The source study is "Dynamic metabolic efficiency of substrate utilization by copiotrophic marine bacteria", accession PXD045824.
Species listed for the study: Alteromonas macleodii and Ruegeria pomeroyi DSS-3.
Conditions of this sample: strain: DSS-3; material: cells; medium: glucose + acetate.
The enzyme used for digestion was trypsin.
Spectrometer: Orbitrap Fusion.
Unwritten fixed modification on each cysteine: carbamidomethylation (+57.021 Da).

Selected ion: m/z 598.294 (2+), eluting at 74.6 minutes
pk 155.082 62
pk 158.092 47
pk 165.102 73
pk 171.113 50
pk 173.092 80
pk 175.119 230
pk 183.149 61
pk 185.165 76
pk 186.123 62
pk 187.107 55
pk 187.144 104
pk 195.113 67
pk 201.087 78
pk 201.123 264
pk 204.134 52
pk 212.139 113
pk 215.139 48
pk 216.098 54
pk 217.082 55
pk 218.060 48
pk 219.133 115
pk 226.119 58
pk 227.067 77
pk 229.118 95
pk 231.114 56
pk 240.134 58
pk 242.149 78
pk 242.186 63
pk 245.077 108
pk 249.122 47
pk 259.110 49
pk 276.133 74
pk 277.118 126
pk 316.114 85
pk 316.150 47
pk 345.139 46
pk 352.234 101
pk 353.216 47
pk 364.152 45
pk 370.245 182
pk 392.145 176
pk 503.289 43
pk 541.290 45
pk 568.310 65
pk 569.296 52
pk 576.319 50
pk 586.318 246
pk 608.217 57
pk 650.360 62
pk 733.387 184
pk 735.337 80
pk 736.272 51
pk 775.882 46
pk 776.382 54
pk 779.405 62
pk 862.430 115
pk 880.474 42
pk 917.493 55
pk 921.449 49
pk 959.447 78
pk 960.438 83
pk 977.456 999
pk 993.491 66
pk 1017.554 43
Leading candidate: KLQSEFEDLS
Match probability: 99%
Formula: C52H82N12O20
Monoisotopic mass: 1194.5768 Da
Source protein: Guanylate kinase (gmk, Q5LS25)
Explained peaks: 219.13 [y2+ +LS], 242.19 [b2+ +KL], 370.25 [b3+ +Q], 586.32 [b5+ +SE], 733.39 [b6+ +F], 862.43 [b7+ +E], 977.46 [b8+ +D], 201.12 [y2-H2O+], 316.15 [y3-H2O+], 352.23 [b3-H2O+], 353.22 [b3-NH3+], 568.31 [b5-H2O+], 569.30 [b5-NH3+], 959.45 [b8-H2O+], 960.44 [b8-NH3+], 216.10 [int(QS)], 217.08 [int(SE)], 227.07 [int(ED-H2O)], 229.12 [int(DL)], 242.15 [int(LQ)], 245.08 [int(ED)], 249.12 [int(EF-CO)], 277.12 [int(EF)], 345.14 [int(QSE)], 364.15 [int(SEF)], 392.15 [int(FED)]